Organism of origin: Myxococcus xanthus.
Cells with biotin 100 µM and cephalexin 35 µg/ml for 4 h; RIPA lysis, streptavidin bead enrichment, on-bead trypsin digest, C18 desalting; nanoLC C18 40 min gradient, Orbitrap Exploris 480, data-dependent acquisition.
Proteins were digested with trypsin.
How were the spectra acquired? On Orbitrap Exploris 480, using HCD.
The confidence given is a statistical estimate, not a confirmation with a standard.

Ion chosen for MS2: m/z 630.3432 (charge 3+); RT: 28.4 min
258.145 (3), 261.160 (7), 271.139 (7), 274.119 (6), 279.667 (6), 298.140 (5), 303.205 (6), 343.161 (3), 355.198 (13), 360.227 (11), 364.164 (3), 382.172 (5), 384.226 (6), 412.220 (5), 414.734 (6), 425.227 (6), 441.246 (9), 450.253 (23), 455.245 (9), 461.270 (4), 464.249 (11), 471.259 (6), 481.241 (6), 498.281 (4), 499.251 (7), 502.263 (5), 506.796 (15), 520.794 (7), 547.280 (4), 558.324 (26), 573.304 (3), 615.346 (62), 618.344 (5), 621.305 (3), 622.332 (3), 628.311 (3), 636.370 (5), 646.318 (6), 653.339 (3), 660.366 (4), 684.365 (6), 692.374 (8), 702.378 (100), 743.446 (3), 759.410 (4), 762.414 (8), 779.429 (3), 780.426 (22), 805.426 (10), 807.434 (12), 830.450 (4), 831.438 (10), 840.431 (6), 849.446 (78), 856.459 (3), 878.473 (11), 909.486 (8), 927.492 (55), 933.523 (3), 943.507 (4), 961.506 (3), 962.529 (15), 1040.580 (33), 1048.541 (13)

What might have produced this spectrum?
{"APEKPIGSFLFSGPTGVGK": "confident"}

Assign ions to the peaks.
internal EK at 258.145 | internal FL at 261.160 | y6(2+) at 279.667 | b3 at 298.140 | y3 at 303.205 | internal SGPT at 343.161 | internal PEK at 355.198 | y4 at 360.227 | internal PTGVG at 412.220 | y9(2+) at 425.227 | b9-18(2+) at 455.245 | y5 at 461.270 | b9(2+) at 464.249 | internal PIGSF at 502.263 | b10(2+) at 520.794 | y6 at 558.324 | y7 at 615.346 | b6 at 636.370 | y8-18 at 684.365 | y8 at 702.378 | b8-18 at 762.414 | b8 at 780.426 | y9-18 at 831.438 | y9 at 849.446 | y18(2+) at 909.486 | b9 at 927.492 | y10 at 962.529 | b10 at 1040.580

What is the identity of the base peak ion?
m/z 702.378 is due to y8, that is, the last 8 residues (SGPTGVGK), charge 1+.

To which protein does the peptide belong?
ATP-dependent Clp protease ATP-binding subunit ClpA (clpA, A0A7Y4MV05), residues 493 to 511 (not unique: other genes encoding it, 1).

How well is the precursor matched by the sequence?
-0.9 ppm, based on a calculated m/z of 630.3438.

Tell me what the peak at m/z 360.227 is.
The ion observed at m/z 360.227 is y4. It represents the last 4 residues (GVGK), charge 1+.